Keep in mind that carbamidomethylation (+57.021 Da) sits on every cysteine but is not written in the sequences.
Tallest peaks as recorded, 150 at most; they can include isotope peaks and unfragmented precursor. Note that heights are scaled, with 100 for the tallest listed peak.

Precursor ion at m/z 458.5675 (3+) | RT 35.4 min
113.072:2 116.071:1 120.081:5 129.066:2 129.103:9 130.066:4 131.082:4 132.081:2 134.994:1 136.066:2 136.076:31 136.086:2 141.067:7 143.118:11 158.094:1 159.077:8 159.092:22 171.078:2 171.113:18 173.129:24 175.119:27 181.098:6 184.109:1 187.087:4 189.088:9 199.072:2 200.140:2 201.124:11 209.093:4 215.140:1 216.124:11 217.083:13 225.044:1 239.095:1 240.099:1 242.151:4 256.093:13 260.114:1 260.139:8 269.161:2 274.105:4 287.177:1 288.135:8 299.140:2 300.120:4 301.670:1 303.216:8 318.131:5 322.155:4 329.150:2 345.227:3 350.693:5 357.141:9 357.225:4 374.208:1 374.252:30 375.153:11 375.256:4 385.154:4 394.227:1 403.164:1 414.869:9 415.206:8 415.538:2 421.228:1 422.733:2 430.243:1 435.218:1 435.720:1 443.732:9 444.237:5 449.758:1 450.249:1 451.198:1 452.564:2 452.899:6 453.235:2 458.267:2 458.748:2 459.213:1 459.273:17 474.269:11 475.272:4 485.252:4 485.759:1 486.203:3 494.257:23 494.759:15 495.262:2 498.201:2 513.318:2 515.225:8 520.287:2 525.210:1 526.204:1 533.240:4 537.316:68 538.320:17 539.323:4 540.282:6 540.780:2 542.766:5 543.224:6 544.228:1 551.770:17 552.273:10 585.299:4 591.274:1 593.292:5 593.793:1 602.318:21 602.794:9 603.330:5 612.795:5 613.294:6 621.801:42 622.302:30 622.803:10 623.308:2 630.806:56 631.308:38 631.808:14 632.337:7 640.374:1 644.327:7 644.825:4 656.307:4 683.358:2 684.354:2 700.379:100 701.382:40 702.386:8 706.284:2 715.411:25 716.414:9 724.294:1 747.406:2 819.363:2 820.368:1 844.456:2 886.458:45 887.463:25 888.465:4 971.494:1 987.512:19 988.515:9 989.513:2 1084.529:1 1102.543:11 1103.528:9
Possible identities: {"LGTDTWYYAKR": "99%"}
PTMs: none
Calculated monoisotopic mass: 1372.6776 Da
Explained intensity: 72%
Precursor neutral mass: 1372.681 Da
Peaks accounted for:
- 175.12: y1+
- 303.22: y2+
- 374.25: y3+
- 537.32: y4+
- 269.16: y4++
- 700.38: y5+
- 350.69: y5++
- 886.46: y6+
- 443.73: y6++
- 987.51: y7+
- 494.26: y7++
- 1102.54: y8+
- 551.77: y8++
- 630.81: y10++
- 171.11: b2+
- 158.09: y1-NH3+
- 357.23: y3-NH3+
- 520.29: y4-NH3+
- 683.36: y5-NH3+
- 435.22: y6-NH3++
- 485.25: y7-H2O++
- 1084.53: y8-H2O+
- 542.77: y8-H2O++
- 593.29: y9-H2O++
- 621.80: y10-H2O++
- 656.31: b6-H2O+
- 819.36: b7-H2O+
- 143.12: a2+
- 452.56: parent-H2O+++
- 131.08: int GT-CO
- 141.07: int GT-H2O
- 159.08: int GT
- 189.09: int TD-CO
- 199.07: int TD-H2O
- 200.14: int AK
- 217.08: int TD
- 256.09: int GTD-H2O
- 260.14: int TW-CO
- 274.11: int GTD
- 288.14: int TW
- 300.12: int TDT-H2O
- 318.13: int TDT
- 375.15: int GTDT
- 385.15: int DTW-H2O
- 403.16: int DTW
- 451.20: int TWY
- 136.08: Y immonium
- 159.09: W immonium
- 375.26: y3+ isotope
- 435.72: y6-NH3++ isotope
- 444.24: y6++ isotope
- 494.76: y7++ isotope
- 495.26: y7++ 2nd isotope
- 538.32: y4+ isotope
- 539.32: y4+ 2nd isotope
- 552.27: y8++ isotope
- 593.79: y9-H2O++ isotope
- 622.30: y10-H2O++ isotope
- 622.80: y10-H2O++ 2nd isotope
- 623.31: y10-H2O++ 3rd isotope
- 631.31: y10++ isotope
- 631.81: y10++ 2nd isotope
- 701.38: y5+ isotope
- 702.39: y5+ 2nd isotope
- 820.37: b7-H2O+ isotope
- 887.46: y6+ isotope
- 888.47: y6+ 2nd isotope
- 988.52: y7+ isotope
- 989.51: y7+ 2nd isotope

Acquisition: The sample material stems from Homo sapiens. The digesting enzyme was trypsin. Peptide fragmentation: HCD.